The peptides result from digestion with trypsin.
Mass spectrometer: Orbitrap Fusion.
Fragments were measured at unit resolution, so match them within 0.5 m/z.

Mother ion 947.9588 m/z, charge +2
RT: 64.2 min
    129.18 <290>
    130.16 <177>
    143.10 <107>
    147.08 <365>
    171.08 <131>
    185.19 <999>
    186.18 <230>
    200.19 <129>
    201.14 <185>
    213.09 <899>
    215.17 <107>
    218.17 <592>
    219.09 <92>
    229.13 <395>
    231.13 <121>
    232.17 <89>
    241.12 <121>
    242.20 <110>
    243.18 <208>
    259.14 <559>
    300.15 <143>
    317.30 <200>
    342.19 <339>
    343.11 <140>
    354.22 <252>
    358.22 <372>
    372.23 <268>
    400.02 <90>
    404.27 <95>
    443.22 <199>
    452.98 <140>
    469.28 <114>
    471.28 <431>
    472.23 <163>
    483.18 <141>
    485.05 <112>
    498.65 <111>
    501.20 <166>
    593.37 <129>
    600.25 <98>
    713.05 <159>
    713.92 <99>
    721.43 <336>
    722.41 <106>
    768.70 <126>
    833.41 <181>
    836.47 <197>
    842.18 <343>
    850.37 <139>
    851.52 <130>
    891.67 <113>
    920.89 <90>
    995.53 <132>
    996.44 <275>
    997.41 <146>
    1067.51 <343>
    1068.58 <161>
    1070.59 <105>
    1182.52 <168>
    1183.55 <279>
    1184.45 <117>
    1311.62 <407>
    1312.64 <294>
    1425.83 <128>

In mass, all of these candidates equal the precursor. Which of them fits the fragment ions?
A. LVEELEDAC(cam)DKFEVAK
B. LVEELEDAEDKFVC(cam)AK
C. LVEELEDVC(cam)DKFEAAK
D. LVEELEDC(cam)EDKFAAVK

Chosen: A (LVEELEDAC(cam)DKFEVAK). Totals of matched b and y ions: 17 for A, 13 for B, 12 for C and 11 for D.

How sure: high
Ion assignments:
mz,ion
129.18,y(1)-H2O
147.08,y(1)
185.19,a(2)
200.19,y(2)-H2O
201.14,y(2)-NH3
213.09,b(2)
218.17,y(2)
300.15,y(3)-NH3
317.30,y(3)
342.19,b(3)
443.22,a(4)
471.28,b(4)
472.23,b(4) M+1
498.65,y(8)++
593.37,y(5)
713.05,y(12)++
721.43,y(6)
722.41,y(6) M+1
836.47,y(7)
842.18,y(14)++
891.67,y(15)++
996.44,y(8)
997.41,y(8) M+1
1067.51,y(9)
1068.58,y(9) M+1
1182.52,y(10)
1311.62,y(11)
1312.64,y(11) M+1